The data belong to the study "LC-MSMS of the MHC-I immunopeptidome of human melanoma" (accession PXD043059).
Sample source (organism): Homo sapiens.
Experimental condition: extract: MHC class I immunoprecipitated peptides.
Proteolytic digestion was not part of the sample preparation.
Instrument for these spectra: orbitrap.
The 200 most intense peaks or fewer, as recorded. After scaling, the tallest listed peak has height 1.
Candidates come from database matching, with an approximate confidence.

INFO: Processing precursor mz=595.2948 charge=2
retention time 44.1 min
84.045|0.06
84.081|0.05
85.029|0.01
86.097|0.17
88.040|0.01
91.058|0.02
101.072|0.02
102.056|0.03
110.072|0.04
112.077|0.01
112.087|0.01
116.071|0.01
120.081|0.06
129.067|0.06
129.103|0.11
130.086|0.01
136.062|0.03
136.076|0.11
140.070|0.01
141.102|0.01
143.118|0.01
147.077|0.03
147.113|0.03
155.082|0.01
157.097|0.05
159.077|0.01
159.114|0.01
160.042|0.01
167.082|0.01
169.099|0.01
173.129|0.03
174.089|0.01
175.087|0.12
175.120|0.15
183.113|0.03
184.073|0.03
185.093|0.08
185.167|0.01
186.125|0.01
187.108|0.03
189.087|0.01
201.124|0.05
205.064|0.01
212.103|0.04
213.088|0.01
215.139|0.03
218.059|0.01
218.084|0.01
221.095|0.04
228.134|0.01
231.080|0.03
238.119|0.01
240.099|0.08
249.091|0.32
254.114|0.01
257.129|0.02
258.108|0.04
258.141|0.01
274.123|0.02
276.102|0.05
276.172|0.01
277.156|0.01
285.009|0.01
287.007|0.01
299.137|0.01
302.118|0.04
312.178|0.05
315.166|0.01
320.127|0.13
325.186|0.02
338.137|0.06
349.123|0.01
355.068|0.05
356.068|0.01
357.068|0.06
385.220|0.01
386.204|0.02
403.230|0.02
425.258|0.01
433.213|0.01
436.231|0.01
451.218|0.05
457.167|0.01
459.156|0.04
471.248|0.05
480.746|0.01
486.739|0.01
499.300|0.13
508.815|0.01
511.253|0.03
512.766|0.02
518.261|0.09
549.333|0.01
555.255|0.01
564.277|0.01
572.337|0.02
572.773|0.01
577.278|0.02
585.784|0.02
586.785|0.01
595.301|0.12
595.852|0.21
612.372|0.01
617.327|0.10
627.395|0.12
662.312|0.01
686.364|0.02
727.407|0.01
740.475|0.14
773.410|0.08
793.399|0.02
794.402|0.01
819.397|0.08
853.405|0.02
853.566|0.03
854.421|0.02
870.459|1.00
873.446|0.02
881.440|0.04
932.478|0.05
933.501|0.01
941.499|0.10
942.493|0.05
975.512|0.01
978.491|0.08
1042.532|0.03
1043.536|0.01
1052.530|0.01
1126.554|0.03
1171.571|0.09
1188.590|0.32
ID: M[+15.9949]TAPSNFLHR
Probability: 0.99
Modifications: oxidation on M1
Calculated monoisotopic mass: 1188.5710 Da
Error: +3.4 ppm
Backbone bonds with an ion: 9 of 9
Source protein: Inactive hydroxysteroid dehydrogenase-like protein 1 (HSDL1, Q3SXM5)
Protein positions: 255-264
Order not shown by the fragments: none
Peak annotations: L/I immonium at 86.097 | H immonium at 110.072 | R-NH3 immonium at 112.087 | F immonium at 120.081 | internal AP-CO at 141.102 | internal AP at 169.099 | y1 at 175.120 | b2-CH4SO at 185.093 | a2 at 221.095 | b2-H2O at 231.080 | b2 at 249.091 | internal PSN at 299.137 | b3-H2O at 302.118 | y2 at 312.178 | b3 at 320.127 | y3 at 425.258 | y8++ at 471.248 | y9-H2O++ at 512.766 | y4 at 572.337 | y5 at 686.364 | y6 at 773.410 | y7 at 870.459 | y8 at 941.499 | y9 at 1042.532 | y9 M+1 at 1043.536